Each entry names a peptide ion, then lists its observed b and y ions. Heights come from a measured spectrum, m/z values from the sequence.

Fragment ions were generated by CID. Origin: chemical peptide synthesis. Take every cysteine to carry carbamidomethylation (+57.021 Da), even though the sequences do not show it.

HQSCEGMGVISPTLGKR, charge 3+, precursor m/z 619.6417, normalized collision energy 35
(175.119 7) y(1);
(237.163 2) y(4)^2+;
(257.097 8) b(4)^2+;
(266.125 52) b(2);
(287.687 11) y(5)^2+;
(303.214 17) y(2);
(321.619 8) b(5)^2+;
(336.214 217) y(6)^2+;
(350.129 18) b(6)^2+;
(353.157 15) b(3);
(360.235 87) y(3);
(379.730 273) y(7)^2+;
(415.650 25) b(7)^2+;
(436.272 273) y(8)^2+;
(444.160 179) b(8)^2+;
(473.319 83) y(4);
(485.806 71) y(9)^2+;
(493.695 294) b(9)^2+;
(513.187 29) b(4);
(514.317 155) y(10)^2+;
(550.237 89) b(10)^2+;
(574.367 145) y(5);
(593.753 225) b(11)^2+;
(608.348 315) y(12)^2+;
(642.230 118) b(5);
(642.279 118) b(12)^2+;
(671.420 677) y(6);
(692.803 25) b(13)^2+;
(699.252 115) b(6);
(749.345 53) b(14)^2+;
(752.884 85) y(14)^2+;
(758.452 999) y(7);
(796.400 755) y(15)^2+;
(830.292 165) b(7);
(860.429 543) y(16)^2+;
(871.536 765) y(8);
(887.313 593) b(8);
(970.604 33) y(9);
(986.382 643) b(9);
(1027.626 106) y(10);
(1099.466 125) b(10);
(1158.666 2) y(11);
(1186.498 45) b(11);
(1215.688 6) y(12)

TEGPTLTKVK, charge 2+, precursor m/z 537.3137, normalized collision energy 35
(231.098 124) b(2);
(246.181 34) y(2);
(288.119 41) b(3);
(345.231 1) y(6)^2+;
(374.276 25) y(3);
(385.172 11) b(4);
(393.758 31) y(7)^2+;
(422.269 999) y(8)^2+;
(464.261 3) b(9)^2+;
(475.324 104) y(4);
(486.219 5) b(5);
(486.790 100) y(9)^2+;
(588.408 49) y(5);
(599.304 15) b(6);
(689.456 61) y(6);
(700.351 11) b(7);
(786.508 127) y(7);
(828.446 39) b(8);
(843.530 601) y(8);
(927.515 113) b(9);
(972.572 8) y(9)

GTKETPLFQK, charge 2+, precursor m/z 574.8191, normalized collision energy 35
(259.134 13) b(5)^2+;
(275.171 83) y(2);
(287.171 71) b(3);
(307.661 4) b(6)^2+;
(364.203 7) b(7)^2+;
(416.214 252) b(4);
(422.240 155) y(3);
(431.737 3) y(7)^2+;
(437.737 22) b(8)^2+;
(495.785 999) y(8)^2+;
(501.766 36) b(9)^2+;
(517.262 293) b(5);
(535.324 328) y(4);
(546.308 84) y(9)^2+;
(614.314 32) b(6);
(632.377 674) y(5);
(727.398 113) b(7);
(733.424 712) y(6);
(862.467 826) y(7);
(874.467 155) b(8);
(990.562 64) y(8);
(1002.525 152) b(9)

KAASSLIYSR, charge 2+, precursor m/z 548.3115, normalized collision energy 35
(175.119 25) y(1);
(200.139 51) b(2);
(223.124 3) b(5)^2+;
(262.151 45) y(2);
(271.176 24) b(3);
(336.208 2) b(7)^2+;
(358.208 28) b(4);
(369.711 1) y(6)^2+;
(413.227 2) y(7)^2+;
(425.214 185) y(3);
(445.241 37) b(5);
(448.745 13) y(8)^2+;
(461.256 10) b(9)^2+;
(484.264 17) y(9)^2+;
(538.298 279) y(4);
(558.325 55) b(6);
(651.382 160) y(5);
(671.409 102) b(7);
(738.414 204) y(6);
(825.446 303) y(7);
(834.472 38) b(8);
(896.484 772) y(8);
(921.504 38) b(9);
(967.521 999) y(9)

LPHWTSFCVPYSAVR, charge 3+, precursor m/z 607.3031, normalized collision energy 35
(175.119 6) y(1);
(211.144 3) b(2);
(216.632 3) y(4)^2+;
(274.187 11) y(2);
(298.164 7) y(5)^2+;
(318.169 3) b(5)^2+;
(345.224 20) y(3);
(346.690 627) y(6)^2+;
(396.224 56) y(7)^2+;
(432.257 113) y(4);
(435.219 17) b(7)^2+;
(476.239 37) y(8)^2+;
(515.234 153) b(8)^2+;
(549.774 38) y(9)^2+;
(564.768 999) b(9)^2+;
(595.320 167) y(5);
(613.295 5) b(10)^2+;
(635.330 9) b(5);
(643.814 9) y(11)^2+;
(692.373 992) y(6);
(694.826 89) b(11)^2+;
(722.362 22) b(6);
(736.853 16) y(12)^2+;
(738.342 26) b(12)^2+;
(773.861 20) b(13)^2+;
(791.441 70) y(7);
(805.383 5) y(13)^2+;
(823.395 23) b(14)^2+;
(853.909 16) y(14)^2+;
(869.430 18) b(7);
(951.472 16) y(8);
(1029.461 37) b(8);
(1128.530 187) b(9)

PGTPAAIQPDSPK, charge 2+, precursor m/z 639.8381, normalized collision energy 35
(244.166 25) y(2);
(256.129 217) b(3);
(331.198 198) y(3);
(336.172 5) y(6)^2+;
(353.182 34) b(4);
(392.714 5) y(7)^2+;
(424.219 50) b(5);
(428.232 7) y(8)^2+;
(446.225 6) y(4);
(463.751 8) y(9)^2+;
(495.256 90) b(6);
(512.277 645) y(10)^2+;
(543.277 394) y(5);
(562.801 178) y(11)^2+;
(591.312 31) y(12)^2+;
(608.340 143) b(7);
(671.336 267) y(6);
(736.399 119) b(8);
(784.420 255) y(7);
(833.452 5) b(9);
(855.457 323) y(8);
(926.494 109) y(9);
(948.479 229) b(10);
(1023.547 999) y(10);
(1035.510 49) b(11);
(1124.595 37) y(11);
(1132.563 7) b(12);
(1181.616 42) y(12)

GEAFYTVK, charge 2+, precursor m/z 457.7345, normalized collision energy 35
(147.113 14) y(1);
(187.071 326) b(2);
(246.181 13) y(2);
(258.108 117) b(3);
(329.184 2) y(5)^2+;
(347.229 56) y(3);
(364.703 28) y(6)^2+;
(405.177 74) b(4);
(429.224 12) y(7)^2+;
(510.292 138) y(4);
(568.240 38) b(5);
(657.361 288) y(5);
(669.288 20) b(6);
(728.398 999) y(6);
(768.356 31) b(7)

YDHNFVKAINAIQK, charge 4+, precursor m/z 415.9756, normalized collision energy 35
(138.089 5) y(2)^2+;
(147.113 70) y(1);
(194.631 68) y(3)^2+;
(230.150 68) y(4)^2+;
(265.603 29) b(4)^2+;
(275.171 361) y(2);
(279.098 22) b(2);
(287.171 36) y(5)^2+;
(339.138 65) b(5)^2+;
(343.713 19) y(6)^2+;
(363.522 17) b(9)^3+;
(377.901 48) y(10)^3+;
(379.232 22) y(7)^2+;
(388.255 525) y(3);
(401.537 293) b(10)^3+;
(425.216 69) b(11)^3+;
(443.279 215) y(8)^2+;
(459.293 396) y(4);
(461.602 105) y(12)^3+;
(462.910 62) b(12)^3+;
(488.238 73) b(8)^2+;
(492.814 255) y(9)^2+;
(499.944 573) y(13)^3+;
(505.597 45) b(13)^3+;
(530.199 46) b(4);
(544.780 161) b(9)^2+;
(566.348 105) y(10)^2+;
(573.336 61) y(5);
(601.801 234) b(10)^2+;
(623.369 38) y(11)^2+;
(637.320 999) b(11)^2+;
(677.268 37) b(5);
(686.420 13) y(6);
(693.862 62) b(12)^2+;
(749.412 5) y(13)^2+;
(757.457 16) y(7);
(776.336 68) b(6);
(904.431 5) b(7);
(975.468 6) b(8);
(1088.552 2) b(9)

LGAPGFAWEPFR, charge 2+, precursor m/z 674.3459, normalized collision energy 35
(242.150 9) b(3);
(322.187 1) y(2);
(339.203 3) b(4);
(396.224 6) b(5);
(403.203 1) y(6)^2+;
(419.240 93) y(3);
(543.293 48) b(6);
(548.283 72) y(4);
(553.775 999) y(9)^2+;
(589.293 165) y(10)^2+;
(614.330 52) b(7);
(617.804 11) y(11)^2+;
(734.362 104) y(5);
(800.409 39) b(8);
(805.399 103) y(6);
(929.452 60) b(9);
(952.468 28) y(7);
(1009.489 27) y(8);
(1026.504 1) b(10);
(1106.542 69) y(9);
(1173.573 7) b(11);
(1177.579 4) y(10);
(1234.600 4) y(11)

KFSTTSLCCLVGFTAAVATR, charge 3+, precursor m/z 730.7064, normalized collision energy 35
(232.629 23) b(4)^2+;
(259.158 19) y(5)^2+;
(276.167 205) y(2);
(276.171 205) b(2);
(283.153 4) b(5)^2+;
(345.201 32) y(7)^2+;
(347.204 258) y(3);
(363.203 26) b(3);
(383.211 11) b(7)^2+;
(418.735 83) y(8)^2+;
(446.272 379) y(4);
(447.246 73) y(9)^2+;
(463.226 39) b(8)^2+;
(464.250 23) b(4);
(517.309 513) y(5);
(543.241 50) b(9)^2+;
(553.322 59) y(11)^2+;
(565.298 66) b(5);
(588.346 428) y(6);
(599.783 226) b(10)^2+;
(633.337 95) y(12)^2+;
(649.318 553) b(11)^2+;
(652.330 105) b(6);
(677.828 383) b(12)^2+;
(689.394 479) y(7);
(713.352 334) y(13)^2+;
(751.363 192) b(13)^2+;
(765.414 119) b(7);
(801.886 280) b(14)^2+;
(813.411 44) y(15)^2+;
(836.462 352) y(8);
(837.405 401) b(15)^2+;
(863.934 195) y(16)^2+;
(872.923 317) b(16)^2+;
(893.484 999) y(9);
(914.458 82) y(17)^2+;
(922.458 614) b(17)^2+;
(925.445 233) b(8);
(957.974 819) y(18)^2+;
(957.976 819) b(18)^2+;
(992.552 207) y(10);
(1008.500 267) b(19)^2+;
(1031.508 120) y(19)^2+;
(1085.475 44) b(9);
(1105.636 31) y(11);
(1198.559 100) b(10);
(1265.667 5) y(12);
(1297.628 63) b(11);
(1354.649 37) b(12);
(1501.718 10) b(13)